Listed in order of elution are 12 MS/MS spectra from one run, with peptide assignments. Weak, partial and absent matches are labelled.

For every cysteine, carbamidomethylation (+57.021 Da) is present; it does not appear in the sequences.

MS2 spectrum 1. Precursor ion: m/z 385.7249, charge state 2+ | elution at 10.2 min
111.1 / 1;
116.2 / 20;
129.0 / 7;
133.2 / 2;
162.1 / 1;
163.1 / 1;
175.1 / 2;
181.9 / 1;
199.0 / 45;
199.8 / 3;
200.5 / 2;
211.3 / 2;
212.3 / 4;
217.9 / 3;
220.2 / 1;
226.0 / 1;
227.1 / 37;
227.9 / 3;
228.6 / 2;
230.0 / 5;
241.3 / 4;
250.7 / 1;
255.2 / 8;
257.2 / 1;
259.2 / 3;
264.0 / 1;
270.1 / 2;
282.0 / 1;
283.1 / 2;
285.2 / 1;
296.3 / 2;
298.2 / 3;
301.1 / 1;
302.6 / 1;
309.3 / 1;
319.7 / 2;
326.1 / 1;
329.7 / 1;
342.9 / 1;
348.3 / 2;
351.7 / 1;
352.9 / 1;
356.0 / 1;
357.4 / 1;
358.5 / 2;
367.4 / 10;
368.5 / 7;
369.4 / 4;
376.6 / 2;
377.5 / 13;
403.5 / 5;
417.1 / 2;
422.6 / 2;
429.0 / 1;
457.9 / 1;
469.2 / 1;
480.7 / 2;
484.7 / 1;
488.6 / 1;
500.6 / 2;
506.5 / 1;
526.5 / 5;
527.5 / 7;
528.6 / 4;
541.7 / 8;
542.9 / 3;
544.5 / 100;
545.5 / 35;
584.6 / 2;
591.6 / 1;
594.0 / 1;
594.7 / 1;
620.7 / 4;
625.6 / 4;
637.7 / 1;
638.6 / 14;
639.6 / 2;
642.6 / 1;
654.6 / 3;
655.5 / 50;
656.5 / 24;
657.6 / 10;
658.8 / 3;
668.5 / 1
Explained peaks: none
Potential peptides: no reliable match

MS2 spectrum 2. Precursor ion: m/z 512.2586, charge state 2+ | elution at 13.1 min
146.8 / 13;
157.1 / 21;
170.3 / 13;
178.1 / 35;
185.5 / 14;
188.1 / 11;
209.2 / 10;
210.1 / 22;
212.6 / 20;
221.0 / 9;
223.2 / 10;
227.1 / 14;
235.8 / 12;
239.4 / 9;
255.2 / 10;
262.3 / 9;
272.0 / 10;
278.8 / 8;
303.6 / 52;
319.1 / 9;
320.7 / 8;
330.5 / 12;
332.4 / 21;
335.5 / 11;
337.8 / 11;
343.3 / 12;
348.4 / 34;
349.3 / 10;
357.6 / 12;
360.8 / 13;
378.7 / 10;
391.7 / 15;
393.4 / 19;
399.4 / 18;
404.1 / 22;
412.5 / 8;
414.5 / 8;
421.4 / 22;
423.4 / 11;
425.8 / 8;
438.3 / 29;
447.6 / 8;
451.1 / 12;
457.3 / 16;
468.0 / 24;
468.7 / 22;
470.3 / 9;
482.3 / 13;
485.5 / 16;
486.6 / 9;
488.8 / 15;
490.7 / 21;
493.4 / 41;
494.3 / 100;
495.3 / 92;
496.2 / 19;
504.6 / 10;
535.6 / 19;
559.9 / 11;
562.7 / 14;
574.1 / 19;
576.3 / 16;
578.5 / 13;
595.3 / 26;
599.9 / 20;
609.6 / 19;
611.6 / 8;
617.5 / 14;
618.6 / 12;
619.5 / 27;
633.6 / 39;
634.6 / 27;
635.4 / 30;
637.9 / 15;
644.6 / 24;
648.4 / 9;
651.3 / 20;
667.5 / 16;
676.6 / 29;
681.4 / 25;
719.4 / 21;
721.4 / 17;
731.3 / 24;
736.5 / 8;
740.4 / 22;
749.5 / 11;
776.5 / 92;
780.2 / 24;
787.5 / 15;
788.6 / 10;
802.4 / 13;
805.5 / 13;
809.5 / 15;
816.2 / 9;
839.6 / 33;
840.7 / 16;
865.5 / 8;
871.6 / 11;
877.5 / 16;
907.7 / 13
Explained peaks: [(619.5, "y6"), (676.6, "y7 +G"), (839.6, "y8 +Y"), (348.4, "b3 +AIY"), (776.5, "b8"), (877.5, "b9 +T"), (840.7, "y8 iso1")]
Potential peptides:
- AIYGGQDATK | 60%

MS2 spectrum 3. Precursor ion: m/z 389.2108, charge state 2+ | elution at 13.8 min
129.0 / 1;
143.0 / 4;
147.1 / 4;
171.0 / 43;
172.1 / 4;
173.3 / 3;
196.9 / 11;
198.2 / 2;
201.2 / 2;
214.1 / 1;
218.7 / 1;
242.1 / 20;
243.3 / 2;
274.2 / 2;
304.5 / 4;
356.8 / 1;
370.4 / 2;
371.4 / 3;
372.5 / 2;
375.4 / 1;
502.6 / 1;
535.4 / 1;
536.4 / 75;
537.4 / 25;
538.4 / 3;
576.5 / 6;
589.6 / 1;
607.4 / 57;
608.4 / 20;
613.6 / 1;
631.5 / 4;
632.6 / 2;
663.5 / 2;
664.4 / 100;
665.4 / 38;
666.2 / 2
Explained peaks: [(147.1, "y1 +K"), (536.4, "y4 +PYE"), (607.4, "y5 +A"), (304.5, "y5 2+"), (664.4, "y6 +G"), (171.0, "b2 +IG"), (242.1, "b3 +A"), (631.5, "b6 +PYE"), (537.4, "y4 iso1"), (608.4, "y5 iso1"), (665.4, "y6 iso1")]
Potential peptides:
- IGAPYEK | 85%

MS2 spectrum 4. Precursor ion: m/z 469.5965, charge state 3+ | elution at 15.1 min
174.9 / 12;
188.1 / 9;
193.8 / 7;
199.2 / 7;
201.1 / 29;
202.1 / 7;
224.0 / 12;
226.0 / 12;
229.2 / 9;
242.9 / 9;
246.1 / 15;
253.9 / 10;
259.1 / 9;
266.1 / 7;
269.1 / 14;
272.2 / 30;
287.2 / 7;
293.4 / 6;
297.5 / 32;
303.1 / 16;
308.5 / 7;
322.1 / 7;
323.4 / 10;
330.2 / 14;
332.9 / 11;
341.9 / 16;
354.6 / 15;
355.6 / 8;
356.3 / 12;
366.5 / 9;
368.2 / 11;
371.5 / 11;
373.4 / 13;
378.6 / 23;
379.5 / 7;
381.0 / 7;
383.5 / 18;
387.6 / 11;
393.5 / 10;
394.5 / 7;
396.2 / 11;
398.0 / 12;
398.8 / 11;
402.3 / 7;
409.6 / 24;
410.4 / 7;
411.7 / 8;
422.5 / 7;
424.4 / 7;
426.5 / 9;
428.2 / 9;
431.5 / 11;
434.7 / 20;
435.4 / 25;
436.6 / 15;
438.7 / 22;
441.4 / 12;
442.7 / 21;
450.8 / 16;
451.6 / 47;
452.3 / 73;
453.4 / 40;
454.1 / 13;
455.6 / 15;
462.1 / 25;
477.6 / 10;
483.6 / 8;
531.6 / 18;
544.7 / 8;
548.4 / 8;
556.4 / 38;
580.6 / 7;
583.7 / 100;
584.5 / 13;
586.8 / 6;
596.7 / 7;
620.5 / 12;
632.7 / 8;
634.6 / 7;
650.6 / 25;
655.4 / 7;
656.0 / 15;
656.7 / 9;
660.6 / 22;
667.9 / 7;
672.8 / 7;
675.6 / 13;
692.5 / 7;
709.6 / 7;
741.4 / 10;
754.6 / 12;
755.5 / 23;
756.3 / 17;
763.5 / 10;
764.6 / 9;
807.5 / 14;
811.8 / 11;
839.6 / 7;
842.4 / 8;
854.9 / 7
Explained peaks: [(174.9, "y1 +R"), (246.1, "y2 +A"), (303.1, "y3 +G"), (754.6, "y8"), (435.4, "y9 2+ +D")]
Potential peptides:
- APAAVQDAVLAPGAR | 50%

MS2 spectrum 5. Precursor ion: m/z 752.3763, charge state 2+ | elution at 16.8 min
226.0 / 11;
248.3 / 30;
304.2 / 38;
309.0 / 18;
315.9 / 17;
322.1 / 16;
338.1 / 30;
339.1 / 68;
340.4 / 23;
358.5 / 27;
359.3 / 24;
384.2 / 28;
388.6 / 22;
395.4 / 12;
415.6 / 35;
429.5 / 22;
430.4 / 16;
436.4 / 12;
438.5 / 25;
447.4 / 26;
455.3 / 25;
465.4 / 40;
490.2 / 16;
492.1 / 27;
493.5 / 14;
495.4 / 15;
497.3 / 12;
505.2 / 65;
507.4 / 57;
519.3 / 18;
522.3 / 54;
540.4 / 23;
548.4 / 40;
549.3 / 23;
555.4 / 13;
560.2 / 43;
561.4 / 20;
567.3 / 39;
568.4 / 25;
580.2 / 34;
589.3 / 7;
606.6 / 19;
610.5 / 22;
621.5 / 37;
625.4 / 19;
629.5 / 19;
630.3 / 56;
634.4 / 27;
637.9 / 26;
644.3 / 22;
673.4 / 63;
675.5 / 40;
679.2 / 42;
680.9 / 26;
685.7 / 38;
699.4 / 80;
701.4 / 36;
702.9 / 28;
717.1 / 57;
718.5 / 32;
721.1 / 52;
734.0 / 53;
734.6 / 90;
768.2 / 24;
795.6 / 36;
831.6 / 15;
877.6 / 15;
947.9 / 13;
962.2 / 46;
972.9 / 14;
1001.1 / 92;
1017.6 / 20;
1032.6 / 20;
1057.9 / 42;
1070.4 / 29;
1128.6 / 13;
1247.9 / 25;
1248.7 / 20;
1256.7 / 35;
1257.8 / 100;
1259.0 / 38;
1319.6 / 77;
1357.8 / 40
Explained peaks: [(248.3, "y2 +TK"), (447.4, "y4 +AQ"), (675.5, "y6 +LD"), (831.6, "y7 +R"), (1017.6, "y9 +AD"), (1247.9, "y11 +TE"), (358.5, "b4"), (673.4, "b7 +EAD"), (1128.6, "b11"), (1256.7, "b12 +Q"), (1357.8, "b13 +T"), (340.4, "b4-H2O"), (540.4, "b6-H2O"), (1248.7, "y11 iso1")]
Potential peptides:
- NAATEADRLDAQTK | 99%

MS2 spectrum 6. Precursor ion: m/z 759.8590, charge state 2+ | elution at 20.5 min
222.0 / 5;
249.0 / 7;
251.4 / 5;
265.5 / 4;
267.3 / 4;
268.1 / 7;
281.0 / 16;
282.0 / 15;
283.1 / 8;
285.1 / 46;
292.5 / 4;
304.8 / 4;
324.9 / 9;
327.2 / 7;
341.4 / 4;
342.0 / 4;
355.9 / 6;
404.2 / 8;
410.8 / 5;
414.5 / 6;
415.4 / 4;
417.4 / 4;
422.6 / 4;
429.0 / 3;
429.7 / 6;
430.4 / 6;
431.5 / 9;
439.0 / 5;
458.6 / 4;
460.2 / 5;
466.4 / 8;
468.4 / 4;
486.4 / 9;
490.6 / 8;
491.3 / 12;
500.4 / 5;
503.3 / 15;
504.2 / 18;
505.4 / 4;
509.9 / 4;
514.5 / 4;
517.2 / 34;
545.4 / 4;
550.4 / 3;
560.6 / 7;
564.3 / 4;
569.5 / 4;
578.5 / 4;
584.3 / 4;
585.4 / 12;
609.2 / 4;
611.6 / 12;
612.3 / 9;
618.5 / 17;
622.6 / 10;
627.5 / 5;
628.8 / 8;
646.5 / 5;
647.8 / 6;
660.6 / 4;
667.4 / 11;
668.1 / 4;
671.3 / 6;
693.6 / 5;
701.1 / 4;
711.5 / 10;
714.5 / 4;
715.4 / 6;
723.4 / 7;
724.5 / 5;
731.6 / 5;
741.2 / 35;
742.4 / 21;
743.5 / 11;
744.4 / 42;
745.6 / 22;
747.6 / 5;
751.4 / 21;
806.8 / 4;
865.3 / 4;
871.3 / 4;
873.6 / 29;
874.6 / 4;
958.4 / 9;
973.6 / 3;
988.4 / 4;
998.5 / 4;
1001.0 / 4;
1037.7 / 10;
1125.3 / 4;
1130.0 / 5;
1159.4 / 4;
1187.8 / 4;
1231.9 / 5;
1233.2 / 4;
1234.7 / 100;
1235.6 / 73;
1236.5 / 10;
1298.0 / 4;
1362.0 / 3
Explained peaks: [(404.2, "y4"), (744.4, "y7 +PNE"), (873.6, "y8 +E"), (1234.7, "y11 +PTY"), (667.4, "y12 2+ +V"), (285.1, "b3 +QGV"), (646.5, "b6 +PTY"), (267.3, "b3-H2O"), (268.1, "b3-NH3"), (466.4, "b5-NH3"), (618.5, "a6"), (745.6, "y7 iso1"), (874.6, "y8 iso1"), (1235.6, "y11 iso1")]
Potential peptides:
- QGVPTYEPNEDAAK | 30%

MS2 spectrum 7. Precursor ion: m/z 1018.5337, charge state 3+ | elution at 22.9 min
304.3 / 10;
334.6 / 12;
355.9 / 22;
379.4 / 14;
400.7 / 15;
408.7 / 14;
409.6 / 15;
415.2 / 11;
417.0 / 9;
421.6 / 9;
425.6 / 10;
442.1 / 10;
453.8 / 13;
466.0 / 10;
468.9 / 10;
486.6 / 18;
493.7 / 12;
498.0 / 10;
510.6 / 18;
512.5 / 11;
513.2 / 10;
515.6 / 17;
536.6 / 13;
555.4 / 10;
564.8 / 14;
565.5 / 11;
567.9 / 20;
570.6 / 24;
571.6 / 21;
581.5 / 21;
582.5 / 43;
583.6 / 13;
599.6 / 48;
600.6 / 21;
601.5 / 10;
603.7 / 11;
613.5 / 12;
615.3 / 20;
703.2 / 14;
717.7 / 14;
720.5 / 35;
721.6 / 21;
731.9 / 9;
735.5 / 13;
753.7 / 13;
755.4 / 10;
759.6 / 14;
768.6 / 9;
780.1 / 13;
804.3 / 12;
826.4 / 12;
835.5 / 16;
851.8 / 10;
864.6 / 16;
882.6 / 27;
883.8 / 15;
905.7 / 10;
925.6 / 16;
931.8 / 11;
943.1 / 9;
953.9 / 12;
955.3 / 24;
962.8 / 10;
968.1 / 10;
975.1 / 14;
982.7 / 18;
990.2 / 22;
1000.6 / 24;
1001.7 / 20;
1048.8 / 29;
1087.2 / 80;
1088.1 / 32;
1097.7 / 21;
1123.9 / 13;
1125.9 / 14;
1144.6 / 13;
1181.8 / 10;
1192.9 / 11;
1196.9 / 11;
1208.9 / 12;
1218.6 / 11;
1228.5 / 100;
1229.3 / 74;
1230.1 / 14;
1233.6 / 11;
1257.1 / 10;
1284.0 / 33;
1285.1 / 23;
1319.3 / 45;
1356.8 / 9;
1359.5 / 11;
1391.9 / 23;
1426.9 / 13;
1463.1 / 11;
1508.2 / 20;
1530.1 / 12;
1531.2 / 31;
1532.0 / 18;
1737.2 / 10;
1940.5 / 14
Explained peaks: [(720.5, "y7"), (835.5, "y8 +D"), (1530.1, "y15"), (851.8, "y17 2+ +TA"), (1228.5, "y25 2+"), (1391.9, "y29 2+"), (599.6, "b7"), (882.6, "b10 +PAD"), (1181.8, "b13 +PTT"), (304.3, "y3-NH3"), (581.5, "b7-H2O"), (864.6, "b10-H2O"), (600.6, "b7 iso1"), (883.8, "b10 iso1")]
Potential peptides:
- IASAGAQPADPTTGNTAPNATVVIDKATVSKS | 50%

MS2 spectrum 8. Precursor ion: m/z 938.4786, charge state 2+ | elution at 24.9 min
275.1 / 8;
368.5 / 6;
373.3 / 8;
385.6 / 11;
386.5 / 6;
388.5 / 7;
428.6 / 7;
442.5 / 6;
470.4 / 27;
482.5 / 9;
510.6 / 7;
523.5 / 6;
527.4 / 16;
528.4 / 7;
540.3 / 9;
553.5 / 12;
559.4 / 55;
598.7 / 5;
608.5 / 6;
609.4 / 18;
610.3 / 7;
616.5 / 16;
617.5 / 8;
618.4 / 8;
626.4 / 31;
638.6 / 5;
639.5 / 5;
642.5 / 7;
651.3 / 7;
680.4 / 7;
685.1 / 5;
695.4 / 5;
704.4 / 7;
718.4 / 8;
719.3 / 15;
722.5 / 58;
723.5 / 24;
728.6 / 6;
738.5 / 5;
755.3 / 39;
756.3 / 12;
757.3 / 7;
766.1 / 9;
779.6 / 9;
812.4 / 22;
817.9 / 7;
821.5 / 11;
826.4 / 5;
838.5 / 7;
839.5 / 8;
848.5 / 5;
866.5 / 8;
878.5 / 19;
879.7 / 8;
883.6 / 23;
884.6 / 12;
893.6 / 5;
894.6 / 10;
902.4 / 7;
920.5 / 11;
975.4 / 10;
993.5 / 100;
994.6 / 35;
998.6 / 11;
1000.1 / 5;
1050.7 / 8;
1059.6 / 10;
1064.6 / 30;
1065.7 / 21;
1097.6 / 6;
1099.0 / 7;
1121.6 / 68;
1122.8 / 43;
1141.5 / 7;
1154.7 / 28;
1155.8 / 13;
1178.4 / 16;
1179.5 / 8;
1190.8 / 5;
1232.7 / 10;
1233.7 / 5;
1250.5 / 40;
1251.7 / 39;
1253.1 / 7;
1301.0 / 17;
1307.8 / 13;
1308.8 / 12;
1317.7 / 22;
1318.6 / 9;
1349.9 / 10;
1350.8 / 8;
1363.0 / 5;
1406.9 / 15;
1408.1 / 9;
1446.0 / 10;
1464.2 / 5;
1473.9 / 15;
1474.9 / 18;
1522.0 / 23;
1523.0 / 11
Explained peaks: none
Potential peptides: unassigned

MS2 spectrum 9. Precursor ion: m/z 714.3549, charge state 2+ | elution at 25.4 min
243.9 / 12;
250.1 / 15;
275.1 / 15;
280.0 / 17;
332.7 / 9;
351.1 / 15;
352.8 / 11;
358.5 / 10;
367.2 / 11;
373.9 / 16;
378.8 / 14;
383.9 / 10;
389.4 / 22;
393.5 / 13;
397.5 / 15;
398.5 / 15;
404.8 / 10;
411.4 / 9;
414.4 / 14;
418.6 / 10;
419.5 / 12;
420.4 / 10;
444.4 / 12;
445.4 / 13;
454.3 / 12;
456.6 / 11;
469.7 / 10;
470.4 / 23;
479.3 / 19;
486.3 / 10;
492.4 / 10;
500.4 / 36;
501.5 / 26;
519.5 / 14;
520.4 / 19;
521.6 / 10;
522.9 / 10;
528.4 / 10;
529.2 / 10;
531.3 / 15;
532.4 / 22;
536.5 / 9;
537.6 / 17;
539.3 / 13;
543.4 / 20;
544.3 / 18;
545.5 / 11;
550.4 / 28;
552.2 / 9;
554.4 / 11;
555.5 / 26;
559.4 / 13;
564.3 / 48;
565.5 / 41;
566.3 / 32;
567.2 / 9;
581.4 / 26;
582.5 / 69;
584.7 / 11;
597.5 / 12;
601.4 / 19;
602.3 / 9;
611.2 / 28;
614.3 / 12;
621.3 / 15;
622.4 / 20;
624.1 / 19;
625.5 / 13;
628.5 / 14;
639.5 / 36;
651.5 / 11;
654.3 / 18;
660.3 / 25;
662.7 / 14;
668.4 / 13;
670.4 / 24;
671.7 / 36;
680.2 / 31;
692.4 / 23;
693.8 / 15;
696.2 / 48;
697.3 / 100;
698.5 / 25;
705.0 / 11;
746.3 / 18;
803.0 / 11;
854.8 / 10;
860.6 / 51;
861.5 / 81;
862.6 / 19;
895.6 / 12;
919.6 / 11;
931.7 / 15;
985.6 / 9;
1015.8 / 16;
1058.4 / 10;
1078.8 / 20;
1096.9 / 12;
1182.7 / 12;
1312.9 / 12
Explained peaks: [(692.4, "y6"), (860.6, "y8 +PA"), (931.7, "y9 +A"), (1078.8, "y10 +F"), (479.3, "b4-H2O")]
Potential peptides:
- M(+15.99)TTFAPAFAVEAR | 55%

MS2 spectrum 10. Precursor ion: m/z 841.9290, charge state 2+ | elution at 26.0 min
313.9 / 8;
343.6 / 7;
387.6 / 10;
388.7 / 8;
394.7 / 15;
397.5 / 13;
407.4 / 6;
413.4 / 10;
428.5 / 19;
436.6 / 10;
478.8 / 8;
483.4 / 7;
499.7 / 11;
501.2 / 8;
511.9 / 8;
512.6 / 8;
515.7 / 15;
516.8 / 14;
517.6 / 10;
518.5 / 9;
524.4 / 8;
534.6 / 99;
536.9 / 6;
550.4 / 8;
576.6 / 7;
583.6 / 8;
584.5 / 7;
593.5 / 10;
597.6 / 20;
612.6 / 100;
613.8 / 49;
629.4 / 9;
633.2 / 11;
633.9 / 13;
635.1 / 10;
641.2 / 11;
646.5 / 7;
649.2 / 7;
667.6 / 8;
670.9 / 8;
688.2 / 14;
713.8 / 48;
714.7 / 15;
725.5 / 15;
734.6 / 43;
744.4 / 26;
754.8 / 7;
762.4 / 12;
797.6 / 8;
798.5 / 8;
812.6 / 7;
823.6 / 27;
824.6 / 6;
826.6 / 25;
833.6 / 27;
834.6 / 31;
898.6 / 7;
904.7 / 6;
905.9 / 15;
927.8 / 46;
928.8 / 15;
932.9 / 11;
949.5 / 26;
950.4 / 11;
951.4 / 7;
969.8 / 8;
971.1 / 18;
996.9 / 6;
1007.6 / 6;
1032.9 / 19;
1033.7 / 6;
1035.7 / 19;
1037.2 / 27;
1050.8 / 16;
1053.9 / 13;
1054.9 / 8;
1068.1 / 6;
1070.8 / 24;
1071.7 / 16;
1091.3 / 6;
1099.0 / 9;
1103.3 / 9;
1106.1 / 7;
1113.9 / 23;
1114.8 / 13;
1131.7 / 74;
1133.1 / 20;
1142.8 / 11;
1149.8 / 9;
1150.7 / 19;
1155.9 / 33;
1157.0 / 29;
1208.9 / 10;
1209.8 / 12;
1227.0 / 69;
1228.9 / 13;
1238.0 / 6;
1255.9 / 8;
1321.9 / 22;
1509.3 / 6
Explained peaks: [(534.6, "y4"), (734.6, "y6 +TV"), (833.6, "y7 +V"), (904.7, "y8 +A"), (593.5, "b5"), (949.5, "b9"), (1050.8, "b10 +T"), (1149.8, "b11 +V"), (536.9, "y10-H2O 2+"), (762.4, "b7-NH3"), (1131.7, "b11-H2O"), (950.4, "b9 iso1")]
Potential peptides:
- NTTEFGEAVTVPYVR | 55%

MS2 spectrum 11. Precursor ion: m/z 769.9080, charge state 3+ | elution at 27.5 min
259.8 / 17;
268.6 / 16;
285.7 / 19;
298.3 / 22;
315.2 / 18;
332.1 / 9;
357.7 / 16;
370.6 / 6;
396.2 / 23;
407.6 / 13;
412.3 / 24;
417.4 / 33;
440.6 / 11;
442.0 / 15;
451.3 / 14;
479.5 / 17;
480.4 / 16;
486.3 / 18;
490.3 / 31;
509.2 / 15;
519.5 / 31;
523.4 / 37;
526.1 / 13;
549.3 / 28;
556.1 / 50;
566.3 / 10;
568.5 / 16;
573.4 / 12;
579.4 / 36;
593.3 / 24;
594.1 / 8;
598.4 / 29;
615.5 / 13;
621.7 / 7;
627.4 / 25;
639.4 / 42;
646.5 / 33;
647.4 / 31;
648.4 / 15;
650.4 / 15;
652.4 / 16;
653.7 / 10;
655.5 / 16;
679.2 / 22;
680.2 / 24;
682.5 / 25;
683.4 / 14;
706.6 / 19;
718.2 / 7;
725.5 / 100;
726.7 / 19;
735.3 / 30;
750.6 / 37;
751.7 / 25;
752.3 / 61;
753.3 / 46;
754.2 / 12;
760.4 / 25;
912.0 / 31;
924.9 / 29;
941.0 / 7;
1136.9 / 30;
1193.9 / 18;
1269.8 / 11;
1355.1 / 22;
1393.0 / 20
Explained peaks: none
Potential peptides: none found

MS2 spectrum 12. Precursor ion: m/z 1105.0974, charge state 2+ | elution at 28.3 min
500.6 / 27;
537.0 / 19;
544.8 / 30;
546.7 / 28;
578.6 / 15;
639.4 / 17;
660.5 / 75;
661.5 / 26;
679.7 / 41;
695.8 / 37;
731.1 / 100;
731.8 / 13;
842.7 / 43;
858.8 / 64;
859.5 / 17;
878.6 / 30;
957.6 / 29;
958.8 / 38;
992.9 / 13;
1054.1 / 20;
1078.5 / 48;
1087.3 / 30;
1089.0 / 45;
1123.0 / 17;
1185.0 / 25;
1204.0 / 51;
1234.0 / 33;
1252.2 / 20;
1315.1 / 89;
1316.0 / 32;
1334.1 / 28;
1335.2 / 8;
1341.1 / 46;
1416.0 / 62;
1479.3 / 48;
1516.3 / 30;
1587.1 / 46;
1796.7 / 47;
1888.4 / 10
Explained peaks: [(660.5, "y6"), (731.8, "y7 +A"), (859.5, "y8 +Q"), (958.8, "y9 +V"), (544.8, "y10 2+ +E"), (1315.1, "y12 +LN"), (1416.0, "y13 +T"), (695.8, "b7"), (1123.0, "b11"), (1252.2, "b12 +E"), (1479.3, "b14 +VQ"), (546.7, "y5-NH3"), (878.6, "b9-NH3"), (1234.0, "b12-H2O"), (1334.1, "b13-NH3"), (661.5, "y6 iso1"), (1316.0, "y12 iso1"), (1335.2, "b13-NH3 iso1")]
Potential peptides:
- TVNVPLAVTLNEVQAPESAEK | 90%

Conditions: The biological material was derived from Streptomyces lividans TK24. Culture supernatant filtered, proteins precipitated with TCA/acetone; in-solution digestion (MM, MMCAS) or in-gel digestion (NB, Ph); peptides analysed on Orbitrap Q Exactive / LTQ Orbitrap Velos. Recorded for this sample: strain: TK24; material: culture supernatant (secretome); medium: minimal medium; time: late-log exponential phase; method: in-solution digestion. Peptides were produced with trypsin as the protease. These are CID spectra. Fragment m/z values are accurate only to about 0.5.